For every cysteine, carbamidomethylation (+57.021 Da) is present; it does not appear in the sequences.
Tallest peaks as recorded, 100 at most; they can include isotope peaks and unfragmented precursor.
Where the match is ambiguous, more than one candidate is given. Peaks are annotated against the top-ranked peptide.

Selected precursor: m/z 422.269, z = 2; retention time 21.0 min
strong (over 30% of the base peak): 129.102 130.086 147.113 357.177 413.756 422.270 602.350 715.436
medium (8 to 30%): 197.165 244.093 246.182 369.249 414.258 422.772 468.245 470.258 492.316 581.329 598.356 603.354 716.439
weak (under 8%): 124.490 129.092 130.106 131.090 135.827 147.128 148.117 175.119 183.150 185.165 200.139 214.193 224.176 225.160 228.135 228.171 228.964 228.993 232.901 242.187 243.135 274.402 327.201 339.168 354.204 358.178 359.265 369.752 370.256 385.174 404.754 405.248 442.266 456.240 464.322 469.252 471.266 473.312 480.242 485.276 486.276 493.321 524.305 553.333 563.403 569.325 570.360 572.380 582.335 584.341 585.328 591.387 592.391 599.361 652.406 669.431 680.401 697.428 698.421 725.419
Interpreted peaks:
129.10 → y(1)-18
130.09 → y(1)-17
130.11 → y(1)-18+i
131.09 → y(1)-17+i
147.11 → y(1)
148.12 → y(1)+i
200.14 → internal NL-28
214.19 → a(2)
224.18 → b(2)-18
225.16 → b(2)-17
228.14 → internal NL
228.17 → y(2)-18
242.19 → b(2)
243.14 → internal IE
244.09 → internal EN
246.18 → y(2)
327.20 → internal NLV
339.17 → internal IEN-18
354.20 → b(3)-17
357.18 → internal IEN
358.18 → internal IEN+i
359.27 → y(3)
413.76 → p-17^2
414.26 → p-17^2+i
422.27 → p^2
422.77 → p^2+i
468.25 → b(4)-17
469.25 → b(4)-17+i
470.26 → internal IENL
471.27 → internal IENL+i
473.31 → y(4)
485.28 → b(4)
486.28 → b(4)+i
570.36 → a(5)
581.33 → b(5)-17
582.34 → b(5)-17+i
584.34 → y(5)-18
585.33 → y(5)-17
598.36 → b(5)
599.36 → b(5)+i
602.35 → y(5)
603.35 → y(5)+i
669.43 → a(6)
680.40 → b(6)-17
697.43 → b(6)
715.44 → y(6)
716.44 → y(6)+i
Top hit: KIENLVK, very strong
Calculated mass: 842.5226 Da | Neutral mass: 842.523 Da

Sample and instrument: Proteolytic enzyme: trypsin. Spectra were recorded on Orbitrap Exploris 480 using HCD fragmentation.